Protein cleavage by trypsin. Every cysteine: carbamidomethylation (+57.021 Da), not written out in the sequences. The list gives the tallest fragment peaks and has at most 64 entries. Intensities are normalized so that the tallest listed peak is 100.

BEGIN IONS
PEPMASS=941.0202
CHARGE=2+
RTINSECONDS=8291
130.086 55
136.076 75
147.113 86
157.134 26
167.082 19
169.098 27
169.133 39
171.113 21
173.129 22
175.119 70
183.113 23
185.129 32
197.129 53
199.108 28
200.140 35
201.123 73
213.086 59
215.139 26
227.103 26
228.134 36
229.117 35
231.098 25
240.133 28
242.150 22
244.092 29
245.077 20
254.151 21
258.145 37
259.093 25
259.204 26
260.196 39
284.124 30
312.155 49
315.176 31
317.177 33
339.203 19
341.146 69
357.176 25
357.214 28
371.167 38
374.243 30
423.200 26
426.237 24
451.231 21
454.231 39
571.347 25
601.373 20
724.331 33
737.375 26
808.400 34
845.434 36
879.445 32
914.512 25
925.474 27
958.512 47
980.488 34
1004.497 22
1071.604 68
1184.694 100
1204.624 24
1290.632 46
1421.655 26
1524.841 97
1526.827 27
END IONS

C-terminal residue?
Lysine (K).

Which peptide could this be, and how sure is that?
DLKPENILLDENLNIK
Posterior probability: 0.99

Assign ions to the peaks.
y1-17 = 130.086, y1 = 147.113, a2 = 201.123, b2 = 229.117, y2 = 260.196, b3-18 = 339.203, internal-PEN = 341.146, internal-ENI = 357.176, b3 = 357.214, y3 = 374.243, internal-PENI = 454.231, y5 = 601.373, y7 = 845.434, y8 = 958.512, y9 = 1071.604, y10 = 1184.694, y13 = 1524.841

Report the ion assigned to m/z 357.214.
You are looking at b3 at m/z 357.214, which corresponds to the first 3 residues (DLK), charge 1+.

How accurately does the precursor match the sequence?
Taking 941.0200 as the calculated m/z, the error equals +0.2 ppm.

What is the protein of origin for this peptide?
phosphorylase kinase (G4V683), residues 151 to 166.